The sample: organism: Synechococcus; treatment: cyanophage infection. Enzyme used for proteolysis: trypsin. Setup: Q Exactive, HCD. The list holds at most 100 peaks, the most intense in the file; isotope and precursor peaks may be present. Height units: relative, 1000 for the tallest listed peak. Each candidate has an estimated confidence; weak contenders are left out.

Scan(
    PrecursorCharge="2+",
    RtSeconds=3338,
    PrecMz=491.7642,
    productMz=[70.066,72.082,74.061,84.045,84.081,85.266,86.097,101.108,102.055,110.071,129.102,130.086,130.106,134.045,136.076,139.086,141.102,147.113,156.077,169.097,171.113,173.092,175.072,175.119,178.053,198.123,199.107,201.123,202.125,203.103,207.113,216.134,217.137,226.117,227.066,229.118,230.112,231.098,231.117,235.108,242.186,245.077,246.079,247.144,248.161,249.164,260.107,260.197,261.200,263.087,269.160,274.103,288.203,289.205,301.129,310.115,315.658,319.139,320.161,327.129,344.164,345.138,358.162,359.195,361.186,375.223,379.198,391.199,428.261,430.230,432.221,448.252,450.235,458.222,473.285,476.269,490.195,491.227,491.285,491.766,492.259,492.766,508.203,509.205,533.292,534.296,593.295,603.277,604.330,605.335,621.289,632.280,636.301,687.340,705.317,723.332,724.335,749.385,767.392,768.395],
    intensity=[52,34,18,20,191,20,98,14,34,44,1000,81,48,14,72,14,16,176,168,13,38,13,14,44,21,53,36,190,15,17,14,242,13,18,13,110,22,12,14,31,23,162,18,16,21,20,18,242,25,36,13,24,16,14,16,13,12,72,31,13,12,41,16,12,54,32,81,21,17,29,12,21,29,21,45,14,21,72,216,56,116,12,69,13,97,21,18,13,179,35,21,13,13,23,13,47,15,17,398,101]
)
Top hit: SKYAGTDIK
Reliability: firm
Formula: C43H71N11O15
Monoisotopic mass: 981.5131 Da
Mass error: +0.7 ppm
Bond coverage: 8 of 8
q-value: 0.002
Precursor neutral mass: 981.514 Da
Specificity: one end was not made by the enzyme
Residues the ladder does not order: none
What each peak is:
| m/z | ion |
|---|---|
| 74.06 | immonium T |
| 84.08 | immonium K-NH3 |
| 86.10 | immonium L/I |
| 101.11 | immonium K |
| 129.10 | y1-H2O |
| 130.09 | y1-NH3 |
| 130.11 | y1-H2O isotope |
| 136.08 | immonium Y |
| 147.11 | y1 |
| 198.12 | b2-H2O |
| 199.11 | b2-NH3 |
| 216.13 | b2 |
| 217.14 | b2 isotope |
| 230.11 | int(AGT) |
| 242.19 | y2-H2O |
| 260.20 | y2 |
| 261.20 | y2 isotope |
| 274.10 | int(GTD) |
| 345.14 | int(AGTD) |
| 361.19 | b3-H2O |
| 375.22 | y3 |
| 379.20 | b3 |
| 432.22 | b4-H2O |
| 448.25 | y8^2+ |
| 450.24 | b4 |
| 476.27 | y4 |
| 491.77 | parent^2+ |
| 533.29 | y5 |
| 534.30 | y5 isotope |
| 604.33 | y6 |
| 605.34 | y6 isotope |
| 705.32 | b7-H2O |
| 723.33 | b7 |
| 724.34 | b7 isotope |
| 749.39 | y7-H2O |
| 767.39 | y7 |
| 768.40 | y7 isotope |